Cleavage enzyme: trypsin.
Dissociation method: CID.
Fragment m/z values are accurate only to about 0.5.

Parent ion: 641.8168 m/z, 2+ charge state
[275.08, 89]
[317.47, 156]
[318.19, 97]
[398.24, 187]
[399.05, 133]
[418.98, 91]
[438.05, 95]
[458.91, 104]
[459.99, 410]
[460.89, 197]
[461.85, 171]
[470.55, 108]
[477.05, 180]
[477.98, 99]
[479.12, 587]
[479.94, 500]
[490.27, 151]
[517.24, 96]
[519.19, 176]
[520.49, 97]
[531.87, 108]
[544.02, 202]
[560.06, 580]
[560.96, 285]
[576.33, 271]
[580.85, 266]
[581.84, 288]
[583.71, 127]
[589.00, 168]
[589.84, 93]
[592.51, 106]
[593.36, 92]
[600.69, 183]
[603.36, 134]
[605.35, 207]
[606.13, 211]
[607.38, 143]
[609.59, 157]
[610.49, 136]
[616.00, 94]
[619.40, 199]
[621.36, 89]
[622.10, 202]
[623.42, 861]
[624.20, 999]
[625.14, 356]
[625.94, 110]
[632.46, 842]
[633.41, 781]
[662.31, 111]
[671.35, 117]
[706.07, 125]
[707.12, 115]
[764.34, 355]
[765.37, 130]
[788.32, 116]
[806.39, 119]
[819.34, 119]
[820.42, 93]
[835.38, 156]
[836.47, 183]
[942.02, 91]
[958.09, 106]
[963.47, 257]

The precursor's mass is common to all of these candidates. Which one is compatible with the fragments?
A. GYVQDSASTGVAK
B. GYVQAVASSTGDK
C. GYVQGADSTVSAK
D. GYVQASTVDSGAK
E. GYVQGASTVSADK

Choice D (GYVQASTVDSGAK). Count of matched b and y ions: 5 for A, 5 for B, 6 for C, 11 for D and 7 for E.

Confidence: very strong, 99%
Interpreted peaks:
mz,ion
275.08,y3
477.05,y5
576.33,y6
764.34,y8
835.38,y9
963.47,y10
531.87,y11^2
519.19,b5
606.13,b6
806.39,b8
788.32,b8-18
632.46,p-18^2
765.37,y8 M+1